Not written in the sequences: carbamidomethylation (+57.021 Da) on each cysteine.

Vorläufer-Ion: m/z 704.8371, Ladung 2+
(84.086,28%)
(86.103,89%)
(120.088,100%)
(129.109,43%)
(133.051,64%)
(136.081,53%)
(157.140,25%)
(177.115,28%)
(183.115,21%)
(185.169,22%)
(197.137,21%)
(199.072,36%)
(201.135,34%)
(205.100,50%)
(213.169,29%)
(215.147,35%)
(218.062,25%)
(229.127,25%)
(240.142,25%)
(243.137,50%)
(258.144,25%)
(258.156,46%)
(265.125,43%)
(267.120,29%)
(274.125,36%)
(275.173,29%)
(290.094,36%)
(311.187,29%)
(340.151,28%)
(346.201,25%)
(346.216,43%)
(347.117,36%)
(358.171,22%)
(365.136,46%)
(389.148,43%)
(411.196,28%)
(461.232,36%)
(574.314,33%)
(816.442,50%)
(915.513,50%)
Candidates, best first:
  FGCEVLELDAQK (0.99)
Formula: C61H97N15O21S
Theoretical neutral mass: 1407.6704 Da
Bonds covered: 8 of 11
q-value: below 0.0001
From protein: Thymidylate kinase (tmk, Q9ZJE5)
Residues whose order the peaks leave open: F1-G2, L6-E7, Q11-K12
Interpreted peaks: b2 at 205.100 | y2-17 at 258.144 | y2 at 275.173 | y3 at 346.201 | b3-18 at 347.117 | b3 at 365.136 | internal CEV at 389.148 | y4 at 461.232 | y5 at 574.314 | y7 at 816.442 | y8 at 915.513

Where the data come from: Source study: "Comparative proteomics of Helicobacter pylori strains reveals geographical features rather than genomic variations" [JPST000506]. Sample conditions: organism: Helicobacter pylori. enzyme=trypsin.